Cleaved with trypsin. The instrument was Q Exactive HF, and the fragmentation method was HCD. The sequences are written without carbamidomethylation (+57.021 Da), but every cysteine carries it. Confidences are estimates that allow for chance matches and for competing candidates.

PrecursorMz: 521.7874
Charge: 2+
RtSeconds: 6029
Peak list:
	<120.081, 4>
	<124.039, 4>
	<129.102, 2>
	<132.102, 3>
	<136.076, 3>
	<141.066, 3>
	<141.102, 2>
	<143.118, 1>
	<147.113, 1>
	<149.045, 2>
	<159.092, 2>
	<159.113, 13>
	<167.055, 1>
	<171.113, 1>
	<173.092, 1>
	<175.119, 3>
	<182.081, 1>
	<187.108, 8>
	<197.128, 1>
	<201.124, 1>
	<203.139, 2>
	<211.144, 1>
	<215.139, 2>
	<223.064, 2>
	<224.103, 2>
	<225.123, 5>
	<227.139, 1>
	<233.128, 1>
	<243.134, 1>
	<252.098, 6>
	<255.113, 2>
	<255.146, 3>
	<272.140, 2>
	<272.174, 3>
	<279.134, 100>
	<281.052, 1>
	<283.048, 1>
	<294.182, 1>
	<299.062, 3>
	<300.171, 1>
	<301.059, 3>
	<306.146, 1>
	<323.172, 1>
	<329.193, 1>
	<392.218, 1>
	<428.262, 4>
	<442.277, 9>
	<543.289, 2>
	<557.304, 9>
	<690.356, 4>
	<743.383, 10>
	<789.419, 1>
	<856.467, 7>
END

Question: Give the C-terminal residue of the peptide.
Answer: The residue is arginine (R).

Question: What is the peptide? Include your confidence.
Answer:
* SVLWDGLPR, 99%

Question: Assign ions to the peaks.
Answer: 159.092 (Imm-W), 159.113 (a2), 175.119 (y1), 187.108 (b2), 255.146 (y2-NH3), 272.174 (y2), 442.277 (y4), 557.304 (y5), 743.383 (y6), 856.467 (y7)